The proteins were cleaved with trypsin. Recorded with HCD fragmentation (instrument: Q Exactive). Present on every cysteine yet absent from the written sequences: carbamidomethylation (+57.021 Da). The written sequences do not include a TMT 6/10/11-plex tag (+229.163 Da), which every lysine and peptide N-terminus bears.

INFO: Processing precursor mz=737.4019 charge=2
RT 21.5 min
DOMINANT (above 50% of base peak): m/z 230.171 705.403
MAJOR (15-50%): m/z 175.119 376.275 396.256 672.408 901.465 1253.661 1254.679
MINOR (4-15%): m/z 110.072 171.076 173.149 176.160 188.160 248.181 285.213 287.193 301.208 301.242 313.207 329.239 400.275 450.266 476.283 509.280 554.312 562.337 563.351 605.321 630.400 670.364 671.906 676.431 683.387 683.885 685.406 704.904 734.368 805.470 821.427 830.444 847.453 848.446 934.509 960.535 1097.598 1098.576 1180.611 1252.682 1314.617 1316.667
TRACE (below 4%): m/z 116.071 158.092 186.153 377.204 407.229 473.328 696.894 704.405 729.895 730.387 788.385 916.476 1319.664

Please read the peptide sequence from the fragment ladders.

The precursor appears at m/z 737.4019 with charge 2+; its neutral mass is 1472.789 Da.

y ions, from the C-terminus, starting at water plus a proton (19.018):
y1 175.119: +156.101 = R
y ion 476.283: +301.164 = a gap, not read here
y ion 605.321: +129.038 = E
y ion 734.368: +129.047 = E
y ion 847.453: +113.085 = L/I
y ion 960.535: +113.082 = L/I
y ion 1097.598: +137.063 = H
MH+ - last y ion: 376.20 = M(+15.99) with the terminal +229.16

Combined: M[Oxidation]HLLEE(301.164 Da)R. These steps give only the mass of each gap. Any L could be I.

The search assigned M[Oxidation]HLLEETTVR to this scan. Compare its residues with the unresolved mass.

301.164: TTV, 301.164 by calculation
Total: 1472.786 Da calculated, 1472.789 Da from the precursor.

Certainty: confident, 99%
Assignments:
m/z 175.119: y1
m/z 476.283: y4
m/z 605.321: y5
m/z 734.368: y6
m/z 847.453: y7
m/z 960.535: y8
m/z 1097.598: y9
m/z 377.204: b1
m/z 158.092: y1-NH3
m/z 450.266: b2-CH4SO
m/z 563.351: b3-CH4SO
m/z 676.431: b4-CH4SO
m/z 705.403: parent-CH4SO 2+
m/z 110.072: imm. H
m/z 230.171: tag ion